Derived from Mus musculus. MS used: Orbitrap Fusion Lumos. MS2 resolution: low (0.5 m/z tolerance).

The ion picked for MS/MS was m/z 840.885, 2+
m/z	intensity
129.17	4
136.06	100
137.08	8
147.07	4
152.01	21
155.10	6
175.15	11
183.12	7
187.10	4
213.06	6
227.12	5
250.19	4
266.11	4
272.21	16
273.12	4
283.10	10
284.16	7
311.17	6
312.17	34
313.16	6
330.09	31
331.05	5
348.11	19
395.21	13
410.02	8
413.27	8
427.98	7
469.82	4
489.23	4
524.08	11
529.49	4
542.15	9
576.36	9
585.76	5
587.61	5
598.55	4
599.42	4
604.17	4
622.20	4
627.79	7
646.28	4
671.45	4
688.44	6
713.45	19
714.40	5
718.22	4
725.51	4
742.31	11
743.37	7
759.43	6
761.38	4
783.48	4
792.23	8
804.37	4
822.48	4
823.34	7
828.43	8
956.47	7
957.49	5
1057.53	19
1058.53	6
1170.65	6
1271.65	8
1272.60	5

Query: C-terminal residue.
Arginine (R)

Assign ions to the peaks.
| m/z | ion |
|---|---|
| 175.15 | y1+ |
| 489.23 | y4+ |
| 576.36 | y5+ |
| 713.45 | y6+ |
| 828.43 | y7+ |
| 956.47 | y8+ |
| 1057.53 | y9+ |
| 1170.65 | y10+ |
| 1271.65 | y11+ |
| 410.02 | b3+ |
| 183.12 | b2-H3PO4+ |
| 312.17 | b3-H3PO4+ |
| 413.27 | b4-H3PO4+ |
| 714.40 | y6+ M+1 |
| 957.49 | y8+ M+1 |
| 1058.53 | y9+ M+1 |
| 1272.60 | y11+ M+1 |

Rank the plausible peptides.
S[Phospho]LETLTQDHSNTVR, probability 0.90; SLET[Phospho]LTQDHSNTVR, probability 0.10
Too few site-determining ions to place the modification firmly.

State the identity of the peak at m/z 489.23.
Identity of m/z 489.23: y4+ - the last 4 residues (NTVR), charge 1+.

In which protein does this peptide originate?
Sodium leak channel NALCN (Nalcn, Q8BXR5), residues 781 to 794.

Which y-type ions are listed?
y1, y4, y5, y6, y7, y8, y9, y10 and y11.